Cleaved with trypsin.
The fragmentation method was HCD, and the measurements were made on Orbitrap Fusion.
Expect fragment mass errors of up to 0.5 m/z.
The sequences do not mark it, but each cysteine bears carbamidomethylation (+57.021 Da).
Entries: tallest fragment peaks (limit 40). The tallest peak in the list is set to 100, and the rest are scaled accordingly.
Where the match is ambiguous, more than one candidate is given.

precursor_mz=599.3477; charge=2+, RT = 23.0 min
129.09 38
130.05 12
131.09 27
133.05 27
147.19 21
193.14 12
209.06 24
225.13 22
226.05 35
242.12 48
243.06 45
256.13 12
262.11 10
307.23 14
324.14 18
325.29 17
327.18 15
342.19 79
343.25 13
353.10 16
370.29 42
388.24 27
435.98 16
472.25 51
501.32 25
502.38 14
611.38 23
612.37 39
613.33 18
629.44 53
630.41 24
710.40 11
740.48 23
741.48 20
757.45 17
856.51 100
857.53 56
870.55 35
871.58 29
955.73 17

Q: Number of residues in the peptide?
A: 11 residues.

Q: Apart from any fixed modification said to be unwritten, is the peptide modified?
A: No modifications to list.

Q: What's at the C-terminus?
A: Lysine [K].

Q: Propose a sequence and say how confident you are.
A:
* NKVPSLSPIDK (confident, 98%)

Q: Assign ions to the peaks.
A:
856.51 → y8
342.19 → b3
857.53 → y8 M+1
472.25 → y4
129.09 → y1-H2O
226.05 → b2-NH3
611.38 → a6
225.13 → b2-H2O
147.19 → y1
324.14 → b3-H2O
955.73 → y9
262.11 → y2